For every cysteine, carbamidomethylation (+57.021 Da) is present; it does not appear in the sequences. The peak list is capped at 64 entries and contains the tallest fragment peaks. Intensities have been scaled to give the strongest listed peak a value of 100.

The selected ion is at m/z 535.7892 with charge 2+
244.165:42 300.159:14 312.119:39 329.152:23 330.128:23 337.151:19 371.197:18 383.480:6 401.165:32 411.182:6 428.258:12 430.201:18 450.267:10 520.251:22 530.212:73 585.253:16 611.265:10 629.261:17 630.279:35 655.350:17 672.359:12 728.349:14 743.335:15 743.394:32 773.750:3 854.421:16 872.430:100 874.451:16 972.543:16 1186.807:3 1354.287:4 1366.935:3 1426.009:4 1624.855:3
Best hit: VVEAEAEVPK 99%
Error: -1.6 ppm
Order taken from the database: E5-E7, P9-K10
Peak assignments: [(244.17, "y2 +PK"), (672.36, "y6"), (743.39, "y7 +A"), (872.43, "y8 +E"), (728.35, "b7"), (854.42, "y8-H2O"), (312.12, "internal EAE-H2O"), (330.13, "internal EAE"), (401.17, "internal EAEA")]

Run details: Biological source: Acetivibrio thermocellus DSM 2360. Conditions of this sample: strain: DSM 2360; material: secretome; medium: MTC medium with cellobiose. The protease used was trypsin. Instrument: timsTOF HT.